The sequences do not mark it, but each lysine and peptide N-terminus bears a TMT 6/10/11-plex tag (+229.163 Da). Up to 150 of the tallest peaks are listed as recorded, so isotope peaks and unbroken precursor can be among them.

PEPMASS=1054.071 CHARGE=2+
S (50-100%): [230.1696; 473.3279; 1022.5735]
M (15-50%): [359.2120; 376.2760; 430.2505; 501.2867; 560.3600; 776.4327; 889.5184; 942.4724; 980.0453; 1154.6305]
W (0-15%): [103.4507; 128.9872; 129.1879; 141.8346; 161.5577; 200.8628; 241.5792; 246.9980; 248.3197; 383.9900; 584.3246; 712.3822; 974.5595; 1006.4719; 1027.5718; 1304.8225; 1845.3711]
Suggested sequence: EAAM[Oxidation]QTELVISESPK - almost certain, 99%
PTMs: oxidation on M4
Monoisotopic mass: 2106.1284 Da
Explained intensity: 60%
Backbone bonds with an ion: 9 of 14
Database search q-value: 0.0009
Residues the ladder does not order: M4-E7, L8-V9, S11-E12
Assignments: y1+ 376.2760 | y2+ 473.3279 | y3+ 560.3600 | y5+ 776.4327 | y6+ 889.5184 | b1+ 359.2120 | b2+ 430.2505 | b3+ 501.2867 | b7+ 1006.4719 | b4-CH4SO+ 584.3246 | b5-CH4SO+ 712.3822 | b7-CH4SO+ 942.4724 | b9-CH4SO+ 1154.6305 | cleaved tag 230.1696

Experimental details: The analysed material came from Canis lupus familiaris. Conditions of this sample: strain: MDCK-II. Digest: trypsin. MS used: Orbitrap Fusion Lumos.